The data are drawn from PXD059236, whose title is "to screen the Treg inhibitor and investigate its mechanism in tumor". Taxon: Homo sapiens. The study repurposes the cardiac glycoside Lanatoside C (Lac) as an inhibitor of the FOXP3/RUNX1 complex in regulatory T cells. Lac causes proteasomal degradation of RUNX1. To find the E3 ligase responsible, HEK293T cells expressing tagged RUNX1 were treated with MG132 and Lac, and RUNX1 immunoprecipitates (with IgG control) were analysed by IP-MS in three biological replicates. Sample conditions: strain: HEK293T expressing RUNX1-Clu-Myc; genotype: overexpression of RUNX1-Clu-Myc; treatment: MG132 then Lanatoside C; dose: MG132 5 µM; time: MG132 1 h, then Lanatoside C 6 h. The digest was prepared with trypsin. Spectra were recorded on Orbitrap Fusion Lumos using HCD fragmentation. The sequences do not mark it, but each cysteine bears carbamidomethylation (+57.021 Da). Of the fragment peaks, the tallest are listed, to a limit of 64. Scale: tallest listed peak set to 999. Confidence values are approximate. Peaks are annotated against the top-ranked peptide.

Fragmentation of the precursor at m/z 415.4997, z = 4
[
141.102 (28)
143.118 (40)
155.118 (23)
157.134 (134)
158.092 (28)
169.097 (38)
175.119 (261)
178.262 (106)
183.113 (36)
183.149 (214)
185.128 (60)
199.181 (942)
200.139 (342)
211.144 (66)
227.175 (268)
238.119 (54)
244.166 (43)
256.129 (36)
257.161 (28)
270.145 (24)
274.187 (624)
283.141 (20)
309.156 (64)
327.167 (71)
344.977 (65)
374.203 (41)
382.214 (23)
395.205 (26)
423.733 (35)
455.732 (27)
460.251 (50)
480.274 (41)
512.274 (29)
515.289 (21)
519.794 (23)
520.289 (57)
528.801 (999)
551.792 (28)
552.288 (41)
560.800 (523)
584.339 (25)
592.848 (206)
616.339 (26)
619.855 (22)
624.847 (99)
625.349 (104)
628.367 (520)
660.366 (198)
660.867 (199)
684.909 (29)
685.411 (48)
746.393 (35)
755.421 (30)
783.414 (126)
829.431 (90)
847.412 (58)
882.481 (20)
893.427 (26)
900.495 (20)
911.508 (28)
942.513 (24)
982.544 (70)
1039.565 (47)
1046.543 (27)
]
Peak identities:
175.12	y1
274.19	y2
460.25	y4
382.21	y6(2+)
455.73	y7(2+)
512.27	y8(2+)
560.80	y9(2+)
374.20	y9(3+)
624.85	y10(2+)
660.37	y11(2+)
227.18	b2
158.09	y1-NH3
257.16	y2-NH3
746.39	y6-NH3
893.43	y7-NH3
423.73	y7-CH4SO(2+)
480.27	y8-CH4SO(2+)
528.80	y9-CH4SO(2+)
551.79	y9-H2O(2+)
552.29	y9-NH3(2+)
592.85	y10-CH4SO(2+)
616.34	y10-NH3(2+)
628.37	y11-CH4SO(2+)
199.18	a2
157.13	internal-IA-CO
183.15	internal-PI-CO
185.13	internal-IA
200.14	internal-AK
211.14	internal-PI
625.35	y10(2+) 13C
660.87	y11(2+) 13C
Candidate: ILIAKPIM[Oxidation]FRGEVR
How sure: near certain, 99%
Other candidates: nothing close
Modified residues: oxidation on M8 | Monoisotopic mass: 1657.9702 Da | Share of listed intensity explained: 81% | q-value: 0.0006 | Organism: Homo sapiens | Residues the ladder does not order: F9-R10, G11-E12